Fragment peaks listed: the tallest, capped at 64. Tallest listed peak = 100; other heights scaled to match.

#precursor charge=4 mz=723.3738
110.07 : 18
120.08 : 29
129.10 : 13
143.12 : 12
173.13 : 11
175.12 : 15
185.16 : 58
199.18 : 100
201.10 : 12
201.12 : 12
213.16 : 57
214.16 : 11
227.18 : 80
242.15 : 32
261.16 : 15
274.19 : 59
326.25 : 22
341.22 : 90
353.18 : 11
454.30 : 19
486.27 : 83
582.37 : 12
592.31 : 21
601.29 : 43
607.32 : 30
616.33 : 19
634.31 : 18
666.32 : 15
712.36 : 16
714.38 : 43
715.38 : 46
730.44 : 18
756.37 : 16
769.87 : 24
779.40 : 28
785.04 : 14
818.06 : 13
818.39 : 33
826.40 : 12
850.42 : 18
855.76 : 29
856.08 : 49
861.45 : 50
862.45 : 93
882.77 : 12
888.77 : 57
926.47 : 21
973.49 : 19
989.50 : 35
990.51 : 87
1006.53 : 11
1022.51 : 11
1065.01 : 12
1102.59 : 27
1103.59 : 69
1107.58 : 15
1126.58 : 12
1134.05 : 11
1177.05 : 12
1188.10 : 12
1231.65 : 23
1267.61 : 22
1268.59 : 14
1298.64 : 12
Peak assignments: 110.07 = immonium H, 120.08 = immonium F, 129.10 = y1-H2O, 199.18 = a2, 227.18 = b2, 261.16 = y2, 326.25 = b3, 341.22 = int NII, 634.31 = y10++, 666.32 = y5, 712.36 = y12++, 769.87 = y13++, 779.40 = y6, 785.04 = y20+++, 818.06 = y21+++, 818.39 = y21+++ isotope, 826.40 = y14++, 855.76 = y22+++, 888.77 = y23+++, 926.47 = y24+++, 989.50 = y8-NH3, 1006.53 = y8, 1065.01 = y18++, 1107.58 = y9, 1177.05 = y20++, 1267.61 = y10
Interpretation: ILVLVSHSQDFLN[Deamidated]GVC[Carbamidomethyl]TNIIHMHNK
Match confidence: almost certain
Mods: deamidation on N13 and carbamidomethylation on C16 | Elemental formula: C127H204N36O37S2 | Calculated mass: 2889.4630 Da | Error: +1.1 ppm | Intensity explained: 39% | Backbone bonds with an ion: 15 of 24 | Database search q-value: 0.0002 | Source protein: ATP-binding cassette sub-family F member 2 (ABCF2, Q9UG63) | Location: 277-301 | Observed mass: 2889.466 Da

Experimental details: Sample source (organism): Homo sapiens. The study asks how the deubiquitinase JOSD2 promotes non-small cell lung cancer growth, and it identifies LKB1 as a substrate whose kinase activity JOSD2 suppresses. Experimental condition: material: cell lysate affinity pull-down. Proteolytic enzyme: trypsin. MS instrument: Q Exactive Plus | fragmentation: HCD.